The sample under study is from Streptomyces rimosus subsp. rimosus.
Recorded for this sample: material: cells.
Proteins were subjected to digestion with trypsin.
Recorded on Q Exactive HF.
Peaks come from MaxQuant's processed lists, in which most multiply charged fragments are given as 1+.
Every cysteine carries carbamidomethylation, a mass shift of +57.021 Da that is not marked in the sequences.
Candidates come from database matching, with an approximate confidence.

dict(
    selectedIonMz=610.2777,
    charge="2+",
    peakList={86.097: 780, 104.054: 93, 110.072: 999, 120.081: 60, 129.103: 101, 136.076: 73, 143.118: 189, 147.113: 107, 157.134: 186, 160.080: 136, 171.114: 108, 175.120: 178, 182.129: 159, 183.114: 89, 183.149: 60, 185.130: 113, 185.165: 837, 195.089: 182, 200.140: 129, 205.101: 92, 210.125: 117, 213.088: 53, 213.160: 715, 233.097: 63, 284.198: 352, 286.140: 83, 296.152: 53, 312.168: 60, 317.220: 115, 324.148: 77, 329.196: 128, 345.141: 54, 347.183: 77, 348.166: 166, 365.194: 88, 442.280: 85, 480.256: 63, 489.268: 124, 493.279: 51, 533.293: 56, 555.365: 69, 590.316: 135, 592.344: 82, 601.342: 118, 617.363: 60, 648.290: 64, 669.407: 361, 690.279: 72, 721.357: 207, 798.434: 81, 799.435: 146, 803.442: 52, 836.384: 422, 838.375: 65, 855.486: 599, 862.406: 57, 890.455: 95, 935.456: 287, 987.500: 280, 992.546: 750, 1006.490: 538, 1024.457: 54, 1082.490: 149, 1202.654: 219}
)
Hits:
  MPEMDGLEAAR - low
Observed mass: 1218.541 Da
Ions assigned: 86.097 = L/I immonium | 175.120 = y1 | 104.054 = M immonium | 862.406 = y8